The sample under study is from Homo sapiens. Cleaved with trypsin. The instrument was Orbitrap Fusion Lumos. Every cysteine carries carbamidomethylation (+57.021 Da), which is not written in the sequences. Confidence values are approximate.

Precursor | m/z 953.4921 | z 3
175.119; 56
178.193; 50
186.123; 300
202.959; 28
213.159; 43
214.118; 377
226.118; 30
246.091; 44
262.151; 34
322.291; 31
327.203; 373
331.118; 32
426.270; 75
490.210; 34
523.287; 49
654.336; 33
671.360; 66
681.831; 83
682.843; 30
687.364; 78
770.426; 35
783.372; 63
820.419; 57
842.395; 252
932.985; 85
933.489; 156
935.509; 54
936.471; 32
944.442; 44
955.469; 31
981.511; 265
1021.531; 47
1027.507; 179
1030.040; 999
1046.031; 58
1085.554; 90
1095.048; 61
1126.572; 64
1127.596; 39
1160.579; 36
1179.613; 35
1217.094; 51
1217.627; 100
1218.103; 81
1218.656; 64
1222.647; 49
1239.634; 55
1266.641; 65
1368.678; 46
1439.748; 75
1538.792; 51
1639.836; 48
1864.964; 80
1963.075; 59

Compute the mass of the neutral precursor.
Applying (m/z − 1.00728) × 3 yields 2857.454 Da.

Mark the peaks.
175.119 = y1 +R; 262.151 = y2 +S; 842.395 = y7; 1027.507 = y9 +GK; 1126.572 = y10 +V; 1368.678 = y12 +EL; 1439.748 = y13 +A; 1538.792 = y14 +V; 1639.836 = y15 +T; 820.419 = y15++; 1864.964 = y17 +PQ; 932.985 = y17++; 981.511 = y18++ +P; 1030.040 = y19++ +P; 1217.094 = y22++ +NME; 1266.641 = y23++ +V; 214.118 = b2 +NV; 327.203 = b3 +I; 426.270 = b4 +V; 671.360 = b6 +NM; 1222.647 = y11-NH3; 1021.531 = y19-NH3++; 1085.554 = y20-H2O++; 523.287 = b5-NH3; 654.336 = b6-NH3; 783.372 = b7-NH3; 186.123 = a2; 213.159 = internal VI; 226.118 = internal PQ; 246.091 = internal NM; 933.489 = y17++ iso1

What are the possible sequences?
NVIVNMEPPPQTVAELVGKPSHQMSR (very high)

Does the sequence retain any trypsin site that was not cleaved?
Zero.

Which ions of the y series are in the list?
y1, y2, y7, y9, y10, y12, y13, y14, y15, y17, y18, y19, y22 and y23.

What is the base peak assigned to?
m/z 1030.040 corresponds to y19++, i.e. the last 19 residues (PPPQTVAELVGKPSHQMSR), charge 2+.